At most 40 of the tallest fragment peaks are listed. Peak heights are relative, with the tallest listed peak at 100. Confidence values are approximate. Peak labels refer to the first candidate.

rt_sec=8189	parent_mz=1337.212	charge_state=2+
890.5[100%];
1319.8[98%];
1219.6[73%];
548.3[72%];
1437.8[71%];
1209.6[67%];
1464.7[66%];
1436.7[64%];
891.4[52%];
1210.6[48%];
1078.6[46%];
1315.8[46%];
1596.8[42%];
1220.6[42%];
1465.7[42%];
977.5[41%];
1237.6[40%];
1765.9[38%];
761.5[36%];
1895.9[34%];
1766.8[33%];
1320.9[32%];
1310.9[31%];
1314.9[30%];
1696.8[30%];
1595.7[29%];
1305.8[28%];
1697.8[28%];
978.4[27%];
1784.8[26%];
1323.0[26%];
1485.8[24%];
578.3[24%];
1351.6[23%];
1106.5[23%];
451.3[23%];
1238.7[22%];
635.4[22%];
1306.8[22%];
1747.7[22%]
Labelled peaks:
y1: 451.3
y2: 548.3
b3: 578.3
y5: 890.5
y5 iso1: 891.4
y6: 977.5
y6 iso1: 978.4
y7: 1078.6
b8-18: 1106.5
y8: 1209.6
y8 iso1: 1210.6
b9-18: 1219.6
b9-18 iso1: 1220.6
b9: 1237.6
b9 iso1: 1238.7
b10: 1351.6
y10: 1436.7
y10 iso1: 1437.8
b11: 1464.7
b11 iso1: 1465.7
b12: 1595.7
b13: 1696.8
b13 iso1: 1697.8
b14-18: 1765.9
b14-18 iso1: 1766.8
Top candidate: [TMTpro]-SADAC[Carbamidomethyl]LTTINIMTSPNMPK[TMTpro]
Probability: 99%
Mods: a TMTpro tag on the N-terminus, carbamidomethylation on C5 and a TMTpro tag on K19; Monoisotopic mass: 2672.3833 Da; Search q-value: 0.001; From protein: Nipped-B-like protein (NIPBL, Q6KC79); Residues: 1307-1325; Taxon: Homo sapiens

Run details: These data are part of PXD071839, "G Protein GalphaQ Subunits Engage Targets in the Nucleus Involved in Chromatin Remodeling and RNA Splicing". Species of origin: Homo sapiens. The sample: strain: HEK293A; material: cells; extract: streptavidin pulldown of biotinylated proteins; multiplexed conditions: Galphaq(Q209L)-TurboID, Galphaq(wild type)-TurboID, TurboID-CaaX control. Proteins were proteolysed with trypsin. Mass spectrometer Orbitrap Fusion, fragmentation CID. Fragment m/z values are accurate only to about 0.5.